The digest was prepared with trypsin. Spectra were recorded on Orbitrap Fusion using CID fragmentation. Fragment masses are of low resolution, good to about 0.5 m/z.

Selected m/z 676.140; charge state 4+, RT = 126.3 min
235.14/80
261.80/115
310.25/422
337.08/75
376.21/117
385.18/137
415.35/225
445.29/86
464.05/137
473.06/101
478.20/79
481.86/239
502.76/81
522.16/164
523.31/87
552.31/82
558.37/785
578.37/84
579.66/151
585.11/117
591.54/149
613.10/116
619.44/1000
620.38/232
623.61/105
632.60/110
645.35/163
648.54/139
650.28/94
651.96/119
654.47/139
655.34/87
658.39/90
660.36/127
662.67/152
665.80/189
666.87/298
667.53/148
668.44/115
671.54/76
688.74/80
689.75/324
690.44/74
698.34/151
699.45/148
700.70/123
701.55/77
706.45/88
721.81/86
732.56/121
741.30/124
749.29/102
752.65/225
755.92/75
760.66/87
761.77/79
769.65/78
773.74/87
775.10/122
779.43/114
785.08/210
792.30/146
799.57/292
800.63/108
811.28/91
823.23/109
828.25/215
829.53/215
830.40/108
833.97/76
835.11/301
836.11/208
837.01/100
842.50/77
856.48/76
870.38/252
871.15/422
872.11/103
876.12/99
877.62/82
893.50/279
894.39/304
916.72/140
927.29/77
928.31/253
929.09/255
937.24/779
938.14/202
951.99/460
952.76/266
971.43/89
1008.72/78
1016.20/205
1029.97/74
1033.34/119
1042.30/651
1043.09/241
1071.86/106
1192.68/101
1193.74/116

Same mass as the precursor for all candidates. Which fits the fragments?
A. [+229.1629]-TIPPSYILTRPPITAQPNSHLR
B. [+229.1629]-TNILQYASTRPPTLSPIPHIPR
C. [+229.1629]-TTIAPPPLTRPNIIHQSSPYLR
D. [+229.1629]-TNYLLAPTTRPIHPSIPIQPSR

Answer: B

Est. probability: 0.99
Assignments:
mz,ion
310.25,y5 2+
385.18,y3
445.29,b2
522.16,y4 or y14-H2O 3+
558.37,b3
619.44,y5
620.38,y5 iso1
671.54,b4
689.75,b10 2+
732.56,y6
741.30,y13 2+
799.57,b5
800.63,b5 iso1
829.53,y7
830.40,y7 iso1
835.11,y15 2+
893.50,b14 2+
916.72,y8
937.24,b15 2+
951.99,y17 2+
1016.20,y18 2+
1042.30,b17 2+